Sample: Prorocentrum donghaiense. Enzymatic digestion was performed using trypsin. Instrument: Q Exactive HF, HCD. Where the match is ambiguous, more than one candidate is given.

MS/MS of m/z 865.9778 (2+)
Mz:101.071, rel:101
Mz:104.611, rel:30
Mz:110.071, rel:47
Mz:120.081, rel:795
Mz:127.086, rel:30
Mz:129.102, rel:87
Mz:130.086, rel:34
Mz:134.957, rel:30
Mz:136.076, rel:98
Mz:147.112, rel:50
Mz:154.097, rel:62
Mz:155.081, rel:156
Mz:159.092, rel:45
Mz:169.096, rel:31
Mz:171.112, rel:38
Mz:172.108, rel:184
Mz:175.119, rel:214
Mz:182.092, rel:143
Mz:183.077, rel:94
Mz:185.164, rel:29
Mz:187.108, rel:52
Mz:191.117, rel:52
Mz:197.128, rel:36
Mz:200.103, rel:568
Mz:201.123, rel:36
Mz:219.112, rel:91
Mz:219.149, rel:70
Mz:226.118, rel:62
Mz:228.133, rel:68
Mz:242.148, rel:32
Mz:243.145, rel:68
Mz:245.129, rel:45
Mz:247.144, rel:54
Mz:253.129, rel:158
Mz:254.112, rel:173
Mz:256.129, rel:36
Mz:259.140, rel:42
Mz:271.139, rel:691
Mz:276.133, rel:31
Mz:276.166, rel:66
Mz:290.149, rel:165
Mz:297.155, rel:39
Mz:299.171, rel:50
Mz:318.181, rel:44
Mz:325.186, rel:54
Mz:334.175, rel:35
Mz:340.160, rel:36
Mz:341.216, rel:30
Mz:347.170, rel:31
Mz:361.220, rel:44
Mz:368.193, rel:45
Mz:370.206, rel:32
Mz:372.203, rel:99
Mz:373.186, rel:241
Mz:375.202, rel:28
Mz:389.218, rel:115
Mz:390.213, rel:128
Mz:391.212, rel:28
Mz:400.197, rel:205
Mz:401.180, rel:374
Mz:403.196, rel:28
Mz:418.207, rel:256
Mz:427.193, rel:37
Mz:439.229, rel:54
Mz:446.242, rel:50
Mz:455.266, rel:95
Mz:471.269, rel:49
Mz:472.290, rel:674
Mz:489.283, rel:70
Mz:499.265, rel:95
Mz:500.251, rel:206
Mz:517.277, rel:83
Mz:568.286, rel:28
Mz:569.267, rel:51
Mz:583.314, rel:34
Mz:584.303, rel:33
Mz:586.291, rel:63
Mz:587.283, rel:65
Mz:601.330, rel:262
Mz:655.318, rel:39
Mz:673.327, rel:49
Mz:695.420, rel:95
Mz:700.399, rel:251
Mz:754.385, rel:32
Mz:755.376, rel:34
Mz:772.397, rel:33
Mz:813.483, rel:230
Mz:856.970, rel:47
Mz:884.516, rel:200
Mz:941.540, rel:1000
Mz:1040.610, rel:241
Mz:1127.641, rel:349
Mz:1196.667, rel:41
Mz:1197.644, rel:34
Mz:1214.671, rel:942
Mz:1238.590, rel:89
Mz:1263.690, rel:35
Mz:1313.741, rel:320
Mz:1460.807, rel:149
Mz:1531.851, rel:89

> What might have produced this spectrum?
QAAFVSSVGALVEPVTR
Match probability: 99%
Close rivals: none

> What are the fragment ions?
[(175.119, "y1"), (276.166, "y2"), (472.290, "y4"), (601.330, "y5"), (700.399, "y6"), (813.483, "y7"), (884.516, "y8"), (941.540, "y9"), (471.269, "y9++"), (1040.610, "y10"), (1127.641, "y11"), (1214.671, "y12"), (1313.741, "y13"), (1460.807, "y14"), (1531.851, "y15"), (200.103, "b2"), (271.139, "b3"), (418.207, "b4"), (517.277, "b5"), (259.140, "y2-NH3"), (455.266, "y4-NH3"), (583.314, "y5-H2O"), (584.303, "y5-NH3"), (1196.667, "y12-H2O"), (1197.644, "y12-NH3"), (182.092, "b2-H2O"), (183.077, "b2-NH3"), (253.129, "b3-H2O"), (254.112, "b3-NH3"), (400.197, "b4-H2O"), (401.180, "b4-NH3"), (499.265, "b5-H2O"), (500.251, "b5-NH3"), (587.283, "b6-NH3"), (673.327, "b7-H2O"), (772.397, "b8-H2O"), (101.071, "a1"), (172.108, "a2"), (243.145, "a3"), (390.213, "a4"), (489.283, "a5"), (856.970, "precursor-H2O++"), (169.096, "int. VS-H2O"), (187.108, "int. VS"), (191.117, "int. AF-CO"), (197.128, "int. PV"), (201.123, "int. VT"), (219.112, "int. AF"), (219.149, "int. FV-CO"), (228.133, "int. VGA"), (242.148, "int. GAL"), (247.144, "int. FV"), (290.149, "int. AAF"), (318.181, "int. AFV"), (334.175, "int. FVS"), (341.216, "int. VGAL"), (389.218, "int. AAFV"), (120.081, "imm(F)")]

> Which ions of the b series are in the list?
b2, b3, b4 and b5.

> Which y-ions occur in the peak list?
y1, y2, y4, y5, y6, y7, y8, y9, y10, y11, y12, y13, y14 and y15.

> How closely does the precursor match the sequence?
Theoretical m/z 865.9754; mass error +2.8 ppm.